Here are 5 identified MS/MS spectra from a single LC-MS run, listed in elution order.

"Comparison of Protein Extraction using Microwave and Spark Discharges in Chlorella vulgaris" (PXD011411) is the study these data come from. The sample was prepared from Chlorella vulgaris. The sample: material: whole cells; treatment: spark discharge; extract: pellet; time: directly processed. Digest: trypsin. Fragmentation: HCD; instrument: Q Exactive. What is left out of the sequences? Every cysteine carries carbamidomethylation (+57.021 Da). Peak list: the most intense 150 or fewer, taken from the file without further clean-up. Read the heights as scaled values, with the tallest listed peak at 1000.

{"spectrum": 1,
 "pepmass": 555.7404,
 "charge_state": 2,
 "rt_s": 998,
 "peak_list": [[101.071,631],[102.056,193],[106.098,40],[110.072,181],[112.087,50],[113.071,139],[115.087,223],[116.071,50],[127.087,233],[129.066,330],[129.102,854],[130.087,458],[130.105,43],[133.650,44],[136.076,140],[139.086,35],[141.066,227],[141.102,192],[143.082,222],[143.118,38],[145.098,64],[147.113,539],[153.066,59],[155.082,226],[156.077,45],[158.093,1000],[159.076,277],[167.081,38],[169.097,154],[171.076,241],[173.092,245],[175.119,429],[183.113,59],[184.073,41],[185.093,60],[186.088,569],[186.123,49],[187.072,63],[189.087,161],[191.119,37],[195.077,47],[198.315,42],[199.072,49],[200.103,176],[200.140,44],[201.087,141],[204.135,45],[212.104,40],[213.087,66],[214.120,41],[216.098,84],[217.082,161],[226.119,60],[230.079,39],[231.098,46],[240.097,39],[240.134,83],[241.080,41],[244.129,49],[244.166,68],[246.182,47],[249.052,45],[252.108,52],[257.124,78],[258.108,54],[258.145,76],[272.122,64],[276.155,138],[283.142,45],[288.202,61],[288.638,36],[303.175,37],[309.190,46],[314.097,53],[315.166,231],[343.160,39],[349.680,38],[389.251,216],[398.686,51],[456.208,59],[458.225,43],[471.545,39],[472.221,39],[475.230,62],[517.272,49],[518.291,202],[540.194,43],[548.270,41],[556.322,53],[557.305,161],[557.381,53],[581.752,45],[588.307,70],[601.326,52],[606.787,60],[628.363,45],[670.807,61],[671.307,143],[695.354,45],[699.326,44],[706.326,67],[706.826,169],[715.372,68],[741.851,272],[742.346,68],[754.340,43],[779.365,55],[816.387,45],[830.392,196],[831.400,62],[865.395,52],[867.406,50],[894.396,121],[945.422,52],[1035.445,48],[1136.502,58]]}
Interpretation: TDDNM(+15.99)ETIR [near certain, 99%]
Precursor mass error: +0.3 ppm
Organism: Chlorella vulgaris
Peaks accounted for: 175.119 (y1), 288.202 (y2), 389.251 (y3), 518.291 (y4), 779.365 (y6), 894.396 (y7), 217.082 (b2), 158.093 (y1-NH3), 601.326 (y5-CH4SO), 715.372 (y6-CH4SO), 945.422 (y8-CH4SO), 199.072 (b2-H2O), 314.097 (b3-H2O), 189.087 (a2), 102.056 (immonium E), 112.087 (immonium R-NH3)

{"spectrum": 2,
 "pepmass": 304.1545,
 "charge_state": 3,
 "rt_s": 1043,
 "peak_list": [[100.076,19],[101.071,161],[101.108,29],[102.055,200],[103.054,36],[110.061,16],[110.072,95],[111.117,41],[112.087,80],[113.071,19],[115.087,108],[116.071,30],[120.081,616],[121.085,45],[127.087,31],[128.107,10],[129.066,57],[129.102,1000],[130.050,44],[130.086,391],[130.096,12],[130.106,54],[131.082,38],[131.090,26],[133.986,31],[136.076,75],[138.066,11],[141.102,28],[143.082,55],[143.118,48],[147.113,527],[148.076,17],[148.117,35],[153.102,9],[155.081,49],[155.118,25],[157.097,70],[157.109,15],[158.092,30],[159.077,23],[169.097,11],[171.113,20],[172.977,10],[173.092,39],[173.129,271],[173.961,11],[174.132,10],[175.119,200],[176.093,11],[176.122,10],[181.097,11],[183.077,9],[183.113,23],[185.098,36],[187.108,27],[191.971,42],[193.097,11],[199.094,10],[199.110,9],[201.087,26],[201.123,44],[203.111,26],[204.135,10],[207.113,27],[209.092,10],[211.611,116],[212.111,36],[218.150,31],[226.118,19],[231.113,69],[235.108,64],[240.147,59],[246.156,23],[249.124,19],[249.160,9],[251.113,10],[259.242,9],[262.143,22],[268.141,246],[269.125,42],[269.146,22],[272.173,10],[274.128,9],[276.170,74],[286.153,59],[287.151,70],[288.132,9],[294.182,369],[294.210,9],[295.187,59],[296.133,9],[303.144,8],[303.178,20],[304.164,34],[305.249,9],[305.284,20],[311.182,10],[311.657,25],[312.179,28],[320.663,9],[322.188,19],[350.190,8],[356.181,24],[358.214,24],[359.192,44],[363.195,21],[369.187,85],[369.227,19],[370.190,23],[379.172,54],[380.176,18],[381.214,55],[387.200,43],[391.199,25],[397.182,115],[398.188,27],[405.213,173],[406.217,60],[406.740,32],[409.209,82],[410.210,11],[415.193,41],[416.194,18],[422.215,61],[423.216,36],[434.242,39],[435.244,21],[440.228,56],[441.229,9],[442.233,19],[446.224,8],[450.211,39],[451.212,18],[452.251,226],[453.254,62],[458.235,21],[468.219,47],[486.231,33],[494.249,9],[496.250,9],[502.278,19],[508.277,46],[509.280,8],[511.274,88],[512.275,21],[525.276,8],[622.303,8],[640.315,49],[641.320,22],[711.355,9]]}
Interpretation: GAAAEAQHR [very likely, 90%]
Precursor mass error: -0.0 ppm
Peaks accounted for: 175.119 (y1), 312.179 (y2), 511.274 (y4), 640.315 (y5), 320.663 (y5^2+), 711.355 (y6), 356.181 (y6^2+), 129.066 (b2), 157.109 (y1-H2O), 158.092 (y1-NH3), 494.249 (y4-NH3), 622.303 (y5-H2O), 311.657 (y5-H2O^2+), 101.071 (a2), 102.055 (immonium E), 110.072 (immonium H), 112.087 (immonium R-NH3), 176.122 (y1 M+1), 512.275 (y4 M+1), 641.320 (y5 M+1)

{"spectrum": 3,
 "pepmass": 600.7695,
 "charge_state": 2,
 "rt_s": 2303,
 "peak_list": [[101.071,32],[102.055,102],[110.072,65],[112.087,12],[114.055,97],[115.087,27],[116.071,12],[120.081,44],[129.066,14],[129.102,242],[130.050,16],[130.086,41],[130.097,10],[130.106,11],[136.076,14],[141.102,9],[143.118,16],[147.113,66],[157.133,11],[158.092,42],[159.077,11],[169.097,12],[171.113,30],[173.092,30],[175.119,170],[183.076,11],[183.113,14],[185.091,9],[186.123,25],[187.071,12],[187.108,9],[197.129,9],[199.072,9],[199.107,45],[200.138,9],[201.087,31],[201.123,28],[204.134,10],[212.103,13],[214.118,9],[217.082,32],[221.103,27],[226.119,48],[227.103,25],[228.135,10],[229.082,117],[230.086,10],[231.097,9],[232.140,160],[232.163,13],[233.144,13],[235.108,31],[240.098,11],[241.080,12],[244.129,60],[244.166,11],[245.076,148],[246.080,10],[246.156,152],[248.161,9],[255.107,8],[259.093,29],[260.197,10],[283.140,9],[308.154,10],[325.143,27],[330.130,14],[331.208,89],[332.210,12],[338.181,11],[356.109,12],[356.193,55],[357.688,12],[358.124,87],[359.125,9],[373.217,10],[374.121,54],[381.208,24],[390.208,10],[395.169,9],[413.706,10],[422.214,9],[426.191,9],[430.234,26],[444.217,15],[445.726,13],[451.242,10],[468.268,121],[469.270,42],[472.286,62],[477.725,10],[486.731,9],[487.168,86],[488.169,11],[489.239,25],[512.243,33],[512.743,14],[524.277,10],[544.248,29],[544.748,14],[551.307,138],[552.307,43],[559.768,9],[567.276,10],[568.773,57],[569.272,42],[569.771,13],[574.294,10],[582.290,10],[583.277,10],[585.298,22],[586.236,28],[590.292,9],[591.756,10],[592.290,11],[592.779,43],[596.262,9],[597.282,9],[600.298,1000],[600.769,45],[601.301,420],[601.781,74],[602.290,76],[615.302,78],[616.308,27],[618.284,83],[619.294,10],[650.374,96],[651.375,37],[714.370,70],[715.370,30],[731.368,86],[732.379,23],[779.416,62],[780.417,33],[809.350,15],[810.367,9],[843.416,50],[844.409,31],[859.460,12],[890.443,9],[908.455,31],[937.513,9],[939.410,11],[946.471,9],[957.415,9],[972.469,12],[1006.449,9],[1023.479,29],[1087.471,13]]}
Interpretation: (+42.01)-ADEEVM(+15.99)HVGR [near certain, 99%]
Precursor mass error: +0.3 ppm
Organism: Chlorella vulgaris
Peaks accounted for: 175.119 (y1), 232.140 (y2), 331.208 (y3), 468.268 (y4), 615.302 (y5), 308.154 (y5^2+), 714.370 (y6), 357.688 (y6^2+), 843.416 (y7), 422.214 (y7^2+), 972.469 (y8), 486.731 (y8^2+), 1087.471 (y9), 544.248 (y9^2+), 114.055 (b1), 229.082 (b2), 358.124 (b3), 487.168 (b4), 586.236 (b5), 158.092 (y1-NH3), 451.242 (y4-NH3), 551.307 (y5-CH4SO), 650.374 (y6-CH4SO), 779.416 (y7-CH4SO), 908.455 (y8-CH4SO), 477.725 (y8-H2O^2+), 1023.479 (y9-CH4SO), 512.243 (y9-CH4SO^2+), 201.087 (a2), 330.130 (a3), 568.773 (p-CH4SO^2+), 591.756 (p-H2O^2+), 600.769 (p^2+), 356.109 (int(DEE-H2O)), 374.121 (int(DEE)), 102.055 (immonium E), 110.072 (immonium H), 112.087 (immonium R-NH3), 230.086 (b2 M+1), 233.144 (y2 M+1), 332.210 (y3 M+1), 359.125 (b3 M+1), 469.270 (y4 M+1), 488.169 (b4 M+1), 512.743 (y9-CH4SO^2+ M+1), 544.748 (y9^2+ M+1), 552.307 (y5-CH4SO M+1), 569.272 (p-CH4SO^2+ M+1), 569.771 (p-CH4SO^2+ M+2), 616.308 (y5 M+1), 651.375 (y6-CH4SO M+1), 715.370 (y6 M+1), 780.417 (y7-CH4SO M+1)

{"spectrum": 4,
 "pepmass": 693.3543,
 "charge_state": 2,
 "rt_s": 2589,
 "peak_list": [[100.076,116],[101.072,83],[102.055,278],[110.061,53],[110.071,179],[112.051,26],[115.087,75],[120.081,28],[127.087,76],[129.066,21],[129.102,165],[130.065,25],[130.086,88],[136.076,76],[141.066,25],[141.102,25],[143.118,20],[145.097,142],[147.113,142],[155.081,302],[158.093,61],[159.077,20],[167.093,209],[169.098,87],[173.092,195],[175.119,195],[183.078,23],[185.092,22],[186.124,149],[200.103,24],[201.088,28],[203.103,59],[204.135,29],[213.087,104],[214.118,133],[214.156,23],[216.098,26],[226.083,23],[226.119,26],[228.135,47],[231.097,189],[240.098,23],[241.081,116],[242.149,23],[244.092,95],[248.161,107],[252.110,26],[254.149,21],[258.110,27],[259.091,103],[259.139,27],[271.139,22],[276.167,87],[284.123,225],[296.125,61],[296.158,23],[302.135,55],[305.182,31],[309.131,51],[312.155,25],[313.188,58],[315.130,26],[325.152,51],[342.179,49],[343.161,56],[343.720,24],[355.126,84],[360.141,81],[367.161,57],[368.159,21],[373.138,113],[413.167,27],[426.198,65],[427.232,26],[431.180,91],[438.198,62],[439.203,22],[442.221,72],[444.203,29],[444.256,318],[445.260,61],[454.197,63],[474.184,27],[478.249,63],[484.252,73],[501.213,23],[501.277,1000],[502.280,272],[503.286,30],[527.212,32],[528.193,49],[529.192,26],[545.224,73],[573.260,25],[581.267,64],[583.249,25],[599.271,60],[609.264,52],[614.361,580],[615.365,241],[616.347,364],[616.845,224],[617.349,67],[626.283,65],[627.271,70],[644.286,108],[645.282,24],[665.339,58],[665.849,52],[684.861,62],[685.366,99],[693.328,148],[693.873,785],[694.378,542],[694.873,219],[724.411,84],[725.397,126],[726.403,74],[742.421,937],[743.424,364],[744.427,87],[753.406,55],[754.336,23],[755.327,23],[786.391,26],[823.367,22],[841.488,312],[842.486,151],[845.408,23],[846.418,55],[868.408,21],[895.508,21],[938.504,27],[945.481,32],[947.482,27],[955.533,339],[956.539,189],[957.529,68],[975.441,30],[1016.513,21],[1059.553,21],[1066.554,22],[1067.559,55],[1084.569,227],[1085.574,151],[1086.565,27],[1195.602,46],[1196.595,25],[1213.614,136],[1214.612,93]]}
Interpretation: ATEENVQLGPATR [near certain, 99%]
Precursor mass error: -0.4 ppm
Organism: Chlorella vulgaris
Peaks accounted for: 175.119 (y1), 276.167 (y2), 444.256 (y4), 501.277 (y5), 614.361 (y6), 742.421 (y7), 841.488 (y8), 955.533 (y9), 1084.569 (y10), 1213.614 (y11), 173.092 (b2), 302.135 (b3), 431.180 (b4), 545.224 (b5), 644.286 (b6), 158.093 (y1-NH3), 259.139 (y2-NH3), 427.232 (y4-NH3), 484.252 (y5-NH3), 724.411 (y7-H2O), 725.397 (y7-NH3), 938.504 (y9-NH3), 1066.554 (y10-H2O), 1067.559 (y10-NH3), 1195.602 (y11-H2O), 155.081 (b2-H2O), 284.123 (b3-H2O), 413.167 (b4-H2O), 527.212 (b5-H2O), 528.193 (b5-NH3), 626.283 (b6-H2O), 754.336 (b7-H2O), 755.327 (b7-NH3), 868.408 (b8-NH3), 145.097 (a2), 141.102 (int(PA-CO)), 169.098 (int(PA)), 186.124 (int(NV-CO)), 203.103 (int(TE-CO)), 213.087 (int(TE-H2O)), 214.118 (int(NV)), 214.156 (int(QL-CO)), 216.098 (int(EN-CO)), 226.083 (int(EN-H2O)), 226.119 (int(GPA)), 228.135 (int(VQ)), 231.097 (int(TE)), 241.081 (int(EE-H2O)), 242.149 (int(QL)), 244.092 (int(EN)), 259.091 (int(EE)), 325.152 (int(ENV-H2O)), 342.179 (int(NVQ)), 343.161 (int(ENV)), 355.126 (int(EEN-H2O)), 360.141 (int(TEE)), 373.138 (int(EEN)), 474.184 (int(TEEN)), 101.072 (immonium Q), 102.055 (immonium E), 445.260 (y4 M+1), 502.280 (y5 M+1), 503.286 (y5 M+2), 529.192 (b5-NH3 M+1), 615.365 (y6 M+1), 726.403 (y7-NH3 M+1), 743.424 (y7 M+1), 744.427 (y7 M+2), 842.486 (y8 M+1), 956.539 (y9 M+1), 1085.574 (y10 M+1), 1196.595 (y11-H2O M+1), 1214.612 (y11 M+1)

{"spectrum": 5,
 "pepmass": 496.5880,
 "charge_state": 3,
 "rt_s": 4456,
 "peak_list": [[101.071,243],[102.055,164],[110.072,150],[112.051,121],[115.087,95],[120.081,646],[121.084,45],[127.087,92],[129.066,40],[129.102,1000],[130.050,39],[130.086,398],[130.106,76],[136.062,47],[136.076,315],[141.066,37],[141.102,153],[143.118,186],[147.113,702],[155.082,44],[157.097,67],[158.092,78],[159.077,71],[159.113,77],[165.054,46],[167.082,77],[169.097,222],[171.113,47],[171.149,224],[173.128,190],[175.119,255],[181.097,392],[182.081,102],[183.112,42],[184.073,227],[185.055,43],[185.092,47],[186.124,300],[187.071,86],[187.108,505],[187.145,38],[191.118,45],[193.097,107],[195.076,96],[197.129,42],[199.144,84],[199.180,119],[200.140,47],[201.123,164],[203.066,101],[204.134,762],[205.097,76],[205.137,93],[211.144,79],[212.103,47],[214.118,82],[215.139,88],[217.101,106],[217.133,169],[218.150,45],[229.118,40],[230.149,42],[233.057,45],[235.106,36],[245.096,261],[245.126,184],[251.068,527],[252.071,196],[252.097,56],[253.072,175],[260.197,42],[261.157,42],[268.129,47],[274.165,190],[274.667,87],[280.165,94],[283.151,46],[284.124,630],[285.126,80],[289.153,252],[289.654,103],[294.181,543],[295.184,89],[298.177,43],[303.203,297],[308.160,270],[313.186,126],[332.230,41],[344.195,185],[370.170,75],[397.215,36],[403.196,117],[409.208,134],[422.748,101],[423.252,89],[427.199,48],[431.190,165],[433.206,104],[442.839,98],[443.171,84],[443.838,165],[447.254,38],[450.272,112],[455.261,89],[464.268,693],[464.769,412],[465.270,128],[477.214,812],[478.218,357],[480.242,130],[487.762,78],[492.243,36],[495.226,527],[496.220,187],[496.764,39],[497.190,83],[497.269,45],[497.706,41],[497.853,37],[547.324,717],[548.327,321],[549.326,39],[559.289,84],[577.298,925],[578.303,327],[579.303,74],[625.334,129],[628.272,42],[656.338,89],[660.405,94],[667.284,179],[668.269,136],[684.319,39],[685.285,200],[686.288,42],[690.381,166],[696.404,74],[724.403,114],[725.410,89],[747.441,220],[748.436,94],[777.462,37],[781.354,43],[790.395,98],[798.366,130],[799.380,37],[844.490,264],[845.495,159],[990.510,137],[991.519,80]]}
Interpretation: NPGSQGSGILPADFK [near certain, 99%]
Precursor mass error: +0.4 ppm
Organism: Chlorella vulgaris
Peaks accounted for: 147.113 (y1), 294.181 (y2), 409.208 (y3), 480.242 (y4), 577.298 (y5), 289.153 (y5^2+), 690.381 (y6), 212.103 (b2), 628.272 (b7), 685.285 (b8), 798.366 (b9), 129.102 (y1-H2O), 130.086 (y1-NH3), 559.289 (y5-H2O), 195.076 (b2-NH3), 252.097 (b3-NH3), 667.284 (b8-H2O), 668.269 (b8-NH3), 781.354 (b9-NH3), 284.124 (int(PAD)), 370.170 (int(PGSQ)), 431.190 (int(PADF)), 101.071 (immonium Q), 120.081 (immonium F), 121.084 (immonium F M+1), 130.106 (y1-H2O M+1), 285.126 (int(PAD) M+1), 289.654 (y5^2+ M+1), 295.184 (y2 M+1), 578.303 (y5 M+1), 579.303 (y5 M+2), 686.288 (b8 M+1)
Probably mixed in: M(+15.99)PSLPFVGK, charge 2, m/z 496.27; its peaks: 204.134 (y2), 245.096 (b2), 303.203 (y3), 450.272 (y4), 547.324 (y5), 660.405 (y6), 747.441 (y7), 844.490 (y8)